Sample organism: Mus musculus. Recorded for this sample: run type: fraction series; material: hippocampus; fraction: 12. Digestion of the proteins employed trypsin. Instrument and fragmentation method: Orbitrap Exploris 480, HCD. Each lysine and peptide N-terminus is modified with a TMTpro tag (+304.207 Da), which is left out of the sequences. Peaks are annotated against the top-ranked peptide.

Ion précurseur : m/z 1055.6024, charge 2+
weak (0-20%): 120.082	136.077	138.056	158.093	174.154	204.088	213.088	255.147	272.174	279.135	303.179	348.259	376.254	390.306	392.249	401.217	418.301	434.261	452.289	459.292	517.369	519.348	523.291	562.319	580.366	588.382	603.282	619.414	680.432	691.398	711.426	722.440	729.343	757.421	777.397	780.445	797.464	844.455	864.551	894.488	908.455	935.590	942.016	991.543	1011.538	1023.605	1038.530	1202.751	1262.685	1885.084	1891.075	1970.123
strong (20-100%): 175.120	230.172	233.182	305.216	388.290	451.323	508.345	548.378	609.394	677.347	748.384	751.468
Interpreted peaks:
ion	m/z
intact tag	305.216
a1+	348.259
b1+	376.254
y1+	451.323
int PVAAL	452.289
b2-CH4SO+	459.292
y2+	508.345
b2+	523.291
y3+	609.394
y4+	680.432
y5+	751.468
b5-CH4SO+	757.421
b6-CH4SO+	844.455
y6+	864.551
b6+	908.455
y7+	935.590
precursor-CH4SO++	1023.605
y10+	1202.751
Candidate peptides: {"AM(+15.99)PSNSPVAALAATGK": "99%"}
Mods: oxidation on M2 | Calculated monoisotopic mass: 2109.1749 Da | Precursor error: +7.3 ppm | Neutral mass: 2109.190 Da | Residues whose order the peaks leave open: P3-S6, P7-A9